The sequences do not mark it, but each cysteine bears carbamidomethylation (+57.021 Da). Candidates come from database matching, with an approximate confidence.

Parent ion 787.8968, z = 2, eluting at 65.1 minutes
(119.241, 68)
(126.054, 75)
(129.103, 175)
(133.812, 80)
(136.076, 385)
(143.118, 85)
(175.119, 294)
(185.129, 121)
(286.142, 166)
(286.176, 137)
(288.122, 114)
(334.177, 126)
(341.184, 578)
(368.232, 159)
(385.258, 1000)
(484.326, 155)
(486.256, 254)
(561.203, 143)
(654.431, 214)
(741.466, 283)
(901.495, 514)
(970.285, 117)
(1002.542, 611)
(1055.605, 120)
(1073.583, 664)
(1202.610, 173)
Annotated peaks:
- 175.12: y_1
- 385.26: y_3
- 484.33: y_4
- 654.43: y_6
- 741.47: y_7
- 901.50: y_8
- 1002.54: y_9
- 1073.58: y_10
- 286.14: b_3
- 368.23: y_3-NH3
- 143.12: a_2
- 288.12: int. SEA
Candidate sequences:
1. LGDSEATCSGIVPLR (99%)
Molecular formula: C65H111N19O24S; Calculated monoisotopic mass: 1573.7770 Da; Mass error: +1.3 ppm; Share of listed intensity explained: 63%; Bonds covered: 9 of 14; Measured neutral mass: 1573.779 Da; Specificity: one end was not made by the enzyme

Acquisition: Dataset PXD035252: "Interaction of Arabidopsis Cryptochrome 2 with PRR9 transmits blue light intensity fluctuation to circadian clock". The sample originates from Arabidopsis thaliana. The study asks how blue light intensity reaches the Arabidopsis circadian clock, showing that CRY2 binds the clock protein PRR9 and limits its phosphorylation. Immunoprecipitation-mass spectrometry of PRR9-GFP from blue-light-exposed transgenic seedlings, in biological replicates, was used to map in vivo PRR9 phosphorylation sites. Two-week-old PRR9:PRR9-GFP seedlings, 5 h blue light; GFP-Trap immunoprecipitation, on-bead trypsin digestion; 20 cm EASY-Spray C18 nanoLC, 75 min gradient; Orbitrap Fusion Lumos DDA with HCD; Proteome Discoverer 2.4 with phosphorylation as variable modification. Digestion was done with trypsin. MS/MS on Orbitrap Fusion Lumos, fragmentation by HCD.